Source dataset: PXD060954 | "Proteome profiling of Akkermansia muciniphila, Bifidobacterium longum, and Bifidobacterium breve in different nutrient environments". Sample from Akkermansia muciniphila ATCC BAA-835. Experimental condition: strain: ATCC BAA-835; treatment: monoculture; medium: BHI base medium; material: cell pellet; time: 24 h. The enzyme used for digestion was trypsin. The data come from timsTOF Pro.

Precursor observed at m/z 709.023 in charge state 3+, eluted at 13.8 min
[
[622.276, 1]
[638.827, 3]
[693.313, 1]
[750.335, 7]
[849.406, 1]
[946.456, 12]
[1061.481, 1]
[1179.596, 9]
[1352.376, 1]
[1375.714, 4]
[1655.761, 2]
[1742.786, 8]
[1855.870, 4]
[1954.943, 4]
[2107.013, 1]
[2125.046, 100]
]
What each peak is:
622.276,y5
693.313,y6
750.335,y7
849.406,y8
946.456,y9
1061.481,y10
1655.761,y15
1742.786,y16
1855.870,y17
1954.943,y18
1179.596,b11
638.827,b12(2+)
1375.714,b13
2125.046,precursor
Rank 1: VAVISHDDKVDPVGAC(cam)VGMR - 0.99
Modified residues: carbamidomethylation on C16
Molecular formula: C89H149N27O29S2
Calculated mass: 2124.0456 Da
Explained intensity: 99%
Protein match: Transcription termination/antitermination protein NusA (nusA, B2UQQ4)
Stretches of unproven order: V1-A2, H6-V10, C16-R20